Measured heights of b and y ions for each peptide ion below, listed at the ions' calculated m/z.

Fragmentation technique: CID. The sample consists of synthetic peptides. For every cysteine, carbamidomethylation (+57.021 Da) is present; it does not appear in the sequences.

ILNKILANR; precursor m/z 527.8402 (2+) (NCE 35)
```text
175.119  6 (y1+);
227.175  15 (b2+);
289.162  7 (y2+);
341.218  16 (b3+);
357.735  3 (y6++);
360.199  26 (y3+);
383.763  11 (b7++);
414.756  70 (y7++);
440.784  2 (b8++);
469.313  25 (b4+);
471.298  38 (y8++);
473.283  89 (y4+);
582.397  36 (b5+);
586.367  100 (y5+);
695.481  15 (b6+);
714.462  26 (y6+);
766.519  12 (b7+);
828.505  44 (y7+);
880.561  4 (b8+);
941.589  2 (y8+)
```

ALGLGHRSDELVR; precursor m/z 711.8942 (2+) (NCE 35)
```text
242.150  4 (b3+);
274.187  6 (y2+);
353.211  3 (b7++);
355.234  3 (b4+);
359.690  3 (y6++);
387.271  31 (y3+);
396.727  3 (b8++);
412.255  3 (b5+);
437.741  51 (y7++);
454.241  7 (b9++);
506.270  4 (y8++);
516.314  90 (y4+);
518.762  14 (b10++);
534.781  7 (y9++);
549.314  4 (b6+);
575.304  14 (b11++);
591.323  4 (y10++);
619.834  21 (y11++);
624.838  14 (b12++);
631.341  8 (y5+);
676.376  34 (y12++);
705.415  6 (b7+);
718.373  11 (y6+);
792.448  3 (b8+);
907.474  100 (b9+);
1036.517  24 (b10+);
1068.554  7 (y9+);
1149.601  10 (b11+);
1248.670  30 (b12+)
```

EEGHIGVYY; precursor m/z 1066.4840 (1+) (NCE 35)
```text
345.145  2 (y2+);
453.173  13 (b4+);
566.257  35 (b5+);
614.318  7 (y5+);
623.278  14 (b6+);
722.347  100 (b7+);
751.377  11 (y6+);
808.399  20 (y7+);
885.410  84 (b8+);
937.441  4 (y8+)
```

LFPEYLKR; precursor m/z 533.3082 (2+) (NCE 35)
```text
175.119  15 (y1+);
261.160  58 (b2+);
303.214  14 (y2+);
403.232  42 (y6++);
416.298  19 (y3+);
446.252  1 (b7++);
476.766  100 (y7++);
487.255  2 (b4+);
650.318  23 (b5+);
708.404  1 (y5+);
763.403  5 (b6+);
805.457  35 (y6+);
952.525  5 (y7+)
```

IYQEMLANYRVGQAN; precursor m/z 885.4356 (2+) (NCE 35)
```text
332.156  2 (y3+);
389.178  12 (y4+);
405.213  5 (b3+);
488.246  24 (y5+);
496.749  5 (y9++);
534.256  6 (b4+);
553.291  2 (y10++);
618.811  2 (y11++);
641.816  5 (b10++);
644.347  59 (y6+);
665.296  15 (b5+);
683.333  3 (y12++);
691.350  4 (b11++);
719.861  8 (b12++);
747.362  13 (y13++);
778.380  28 (b6+);
783.890  56 (b13++);
807.411  44 (y7+);
819.409  100 (b14++);
828.894  20 (y14++);
849.417  36 (b7+);
921.454  53 (y8+);
963.460  15 (b8+);
992.491  56 (y9+);
1105.575  25 (y10+);
1126.524  28 (b9+);
1236.615  10 (y11+);
1282.625  47 (b10+);
1365.658  9 (y12+);
1381.693  31 (b11+);
1438.715  8 (b12+);
1493.717  1 (y13+);
1566.773  3 (b13+)
```

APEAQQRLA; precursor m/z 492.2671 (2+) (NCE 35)
```text
169.097  5 (b2+);
203.139  4 (y2+);
244.153  1 (y4++);
298.140  18 (b3+);
308.182  3 (y5++);
359.240  17 (y3+);
369.177  12 (b4+);
391.201  22 (b7++);
408.222  2 (y7++);
447.743  40 (b8++);
456.749  100 (y8++);
487.299  18 (y4+);
615.357  21 (y5+);
625.294  2 (b6+);
686.394  24 (y6+);
781.395  9 (b7+);
815.437  25 (y7+)
```